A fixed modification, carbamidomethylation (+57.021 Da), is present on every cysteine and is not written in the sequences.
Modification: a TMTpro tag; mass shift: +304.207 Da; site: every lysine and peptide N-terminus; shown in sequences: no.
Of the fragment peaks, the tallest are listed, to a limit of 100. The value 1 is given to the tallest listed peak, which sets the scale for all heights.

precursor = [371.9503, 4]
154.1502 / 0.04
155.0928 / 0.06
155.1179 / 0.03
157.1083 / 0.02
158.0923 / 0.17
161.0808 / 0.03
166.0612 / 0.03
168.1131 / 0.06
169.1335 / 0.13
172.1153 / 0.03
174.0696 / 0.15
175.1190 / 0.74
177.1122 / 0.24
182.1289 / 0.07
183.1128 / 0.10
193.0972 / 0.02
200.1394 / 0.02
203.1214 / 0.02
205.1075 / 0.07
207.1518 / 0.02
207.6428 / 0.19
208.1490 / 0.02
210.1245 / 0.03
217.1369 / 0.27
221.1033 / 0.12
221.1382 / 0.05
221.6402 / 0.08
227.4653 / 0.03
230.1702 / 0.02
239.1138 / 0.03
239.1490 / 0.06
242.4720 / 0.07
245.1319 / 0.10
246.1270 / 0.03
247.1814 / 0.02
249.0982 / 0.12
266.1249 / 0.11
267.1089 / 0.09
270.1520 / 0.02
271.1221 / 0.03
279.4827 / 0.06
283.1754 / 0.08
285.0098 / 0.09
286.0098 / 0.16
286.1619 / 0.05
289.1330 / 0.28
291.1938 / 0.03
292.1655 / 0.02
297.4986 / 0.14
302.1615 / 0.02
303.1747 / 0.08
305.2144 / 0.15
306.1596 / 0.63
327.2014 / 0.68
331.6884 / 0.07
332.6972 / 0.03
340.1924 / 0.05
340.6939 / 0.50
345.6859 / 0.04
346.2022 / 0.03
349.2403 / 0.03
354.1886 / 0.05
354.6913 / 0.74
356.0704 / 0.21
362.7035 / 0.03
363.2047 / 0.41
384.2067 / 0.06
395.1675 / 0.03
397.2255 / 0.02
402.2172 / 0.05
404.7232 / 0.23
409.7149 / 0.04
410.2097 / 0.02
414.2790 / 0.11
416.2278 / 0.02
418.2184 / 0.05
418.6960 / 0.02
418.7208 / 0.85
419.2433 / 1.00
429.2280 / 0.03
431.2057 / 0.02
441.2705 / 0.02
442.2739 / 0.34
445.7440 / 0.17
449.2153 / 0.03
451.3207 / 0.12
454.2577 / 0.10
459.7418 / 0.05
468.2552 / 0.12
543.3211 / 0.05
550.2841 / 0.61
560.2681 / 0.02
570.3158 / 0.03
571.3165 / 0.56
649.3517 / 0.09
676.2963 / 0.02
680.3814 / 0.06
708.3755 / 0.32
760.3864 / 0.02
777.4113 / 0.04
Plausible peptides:
  HEHQVMLMR | 99%
Modified residues: only the fixed ones; Chemical formula: C57[13C]7H106N18[15N]2O16S2; Monoisotopic mass: 1483.7713 Da; Precursor error: +0.6 ppm; Bonds covered: 8 of 8; Precursor neutral mass: 1483.772 Da; Order not fixed by the main ion series: none
Peak annotations:
y1-H2O 157.1083
y1-NH3 158.0923
y1 175.1190
y3^2 210.1245
int(ML-CO) 217.1369
b1^2 221.6402
int(EH-CO) 239.1138
int(ML) 245.1319
int(EH-H2O) 249.0982
int(HQ) 266.1249
int(EH) 267.1089
b4^3 279.4827
b2^2 286.1619
y2-NH3 289.1330
cleaved tag 305.2144
y2 306.1596
b3-H2O^2 345.6859
b3^2 354.6913
int(EHQ) 395.1675
y3-NH3 402.2172
b4-H2O^2 409.7149
b4-NH3^2 410.2097
a1 414.2790
b4^2 418.7208
y3 419.2433
b1 442.2739
b5-NH3^2 459.7418
b5^2 468.2552
a2 543.3211
y4 550.2841
b2 571.3165
y5 649.3517
a3 680.3814
b3 708.3755
y6-NH3 760.3864
y6 777.4113

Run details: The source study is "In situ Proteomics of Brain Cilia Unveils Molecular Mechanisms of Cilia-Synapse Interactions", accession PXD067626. Source organism: Mus musculus. Experimental condition: extract: streptavidin-enriched biotinylated proteins; fraction: fraction 6. The digest was prepared with trypsin. The method of fragmentation was HCD.